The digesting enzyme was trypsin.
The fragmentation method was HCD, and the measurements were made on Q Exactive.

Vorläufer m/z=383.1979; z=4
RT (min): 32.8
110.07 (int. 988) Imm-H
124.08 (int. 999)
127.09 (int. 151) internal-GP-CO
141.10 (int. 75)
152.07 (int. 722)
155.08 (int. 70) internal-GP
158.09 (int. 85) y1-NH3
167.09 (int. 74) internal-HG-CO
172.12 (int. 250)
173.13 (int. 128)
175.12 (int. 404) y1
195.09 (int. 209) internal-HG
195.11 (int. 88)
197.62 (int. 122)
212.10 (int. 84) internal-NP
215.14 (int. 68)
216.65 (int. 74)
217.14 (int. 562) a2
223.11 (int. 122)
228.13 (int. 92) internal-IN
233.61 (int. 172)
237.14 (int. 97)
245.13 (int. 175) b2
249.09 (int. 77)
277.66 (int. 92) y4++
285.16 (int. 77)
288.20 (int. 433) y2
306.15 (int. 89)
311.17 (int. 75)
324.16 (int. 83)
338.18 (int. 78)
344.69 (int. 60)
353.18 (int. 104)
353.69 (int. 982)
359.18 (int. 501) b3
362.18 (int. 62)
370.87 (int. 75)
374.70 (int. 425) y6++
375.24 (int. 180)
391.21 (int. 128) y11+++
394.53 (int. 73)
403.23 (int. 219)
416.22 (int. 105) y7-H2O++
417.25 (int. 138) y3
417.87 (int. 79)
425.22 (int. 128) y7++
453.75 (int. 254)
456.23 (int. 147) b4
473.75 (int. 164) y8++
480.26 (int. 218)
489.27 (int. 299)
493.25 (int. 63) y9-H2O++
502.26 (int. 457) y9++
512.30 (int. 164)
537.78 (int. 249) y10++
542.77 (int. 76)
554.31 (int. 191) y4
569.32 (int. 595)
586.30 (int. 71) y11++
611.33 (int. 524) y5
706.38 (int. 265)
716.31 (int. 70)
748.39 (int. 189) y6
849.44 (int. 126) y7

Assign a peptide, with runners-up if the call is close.
MINPAGPTHGHEIR
Probability: 0.99

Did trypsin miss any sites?
Missed sites: 0.

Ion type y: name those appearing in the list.
y1, y2, y3, y4, y5, y6, y7, y8, y9, y10 and y11.

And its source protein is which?
H(2)/formate:CoB-CoM heterodisulfide,ferredoxin reductase subunit A (hdrA, Q6LWL2), residues 358 to 371.

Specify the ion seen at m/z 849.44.
The peak at m/z 849.44 is the ion y7, which here means the last 7 residues (THGHEIR), charge 1+.